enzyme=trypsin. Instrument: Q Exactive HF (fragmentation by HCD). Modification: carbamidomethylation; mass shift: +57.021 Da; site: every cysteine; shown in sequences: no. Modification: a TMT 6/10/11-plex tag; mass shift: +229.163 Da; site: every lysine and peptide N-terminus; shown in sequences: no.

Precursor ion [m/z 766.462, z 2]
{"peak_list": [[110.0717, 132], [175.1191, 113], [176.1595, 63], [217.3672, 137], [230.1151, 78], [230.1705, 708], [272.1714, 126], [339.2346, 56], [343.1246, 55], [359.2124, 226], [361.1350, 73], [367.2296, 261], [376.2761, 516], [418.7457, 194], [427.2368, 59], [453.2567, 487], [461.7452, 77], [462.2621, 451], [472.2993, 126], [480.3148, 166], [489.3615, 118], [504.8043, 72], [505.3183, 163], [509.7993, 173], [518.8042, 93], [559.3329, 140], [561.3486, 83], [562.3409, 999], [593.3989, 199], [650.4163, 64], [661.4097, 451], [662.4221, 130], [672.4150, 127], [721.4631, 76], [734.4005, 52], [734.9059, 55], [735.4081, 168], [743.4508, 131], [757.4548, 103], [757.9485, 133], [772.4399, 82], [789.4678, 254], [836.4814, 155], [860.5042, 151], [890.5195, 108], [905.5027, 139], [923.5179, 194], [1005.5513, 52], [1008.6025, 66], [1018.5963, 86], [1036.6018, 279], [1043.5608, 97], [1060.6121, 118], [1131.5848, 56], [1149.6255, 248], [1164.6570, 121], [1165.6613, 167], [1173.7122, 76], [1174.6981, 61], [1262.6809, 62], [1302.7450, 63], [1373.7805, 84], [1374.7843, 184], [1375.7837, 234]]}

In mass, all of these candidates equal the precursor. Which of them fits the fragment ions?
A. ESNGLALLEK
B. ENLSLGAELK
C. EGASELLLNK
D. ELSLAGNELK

The answer is D.

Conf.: high, 99%
What each peak is: 230.1705 is whole tag | 359.2124 is b1 | 376.2761 is y1 | 472.2993 is b2 | 489.3615 is y2 | 559.3329 is b3 | 672.4150 is b4 | 743.4508 is b5 | 757.4548 is p-H2O^2 | 757.9485 is p-NH3^2 | 772.4399 is y5-NH3 | 789.4678 is y5 | 860.5042 is y6 | 1043.5608 is b8 | 1060.6121 is y8 | 1173.7122 is y9
Looks chimeric with: HLIGADSLIGSDTQVGEK/3 at m/z 766.76, with 480.3148 is b2 | 505.3183 is y2 | 562.3409 is y3 | 593.3989 is b3 | 650.4163 is b4 | 661.4097 is y4 | 836.4814 is b6 | 890.5195 is y6 | 923.5179 is b7 | 1036.6018 is b8 | 1262.6809 is y10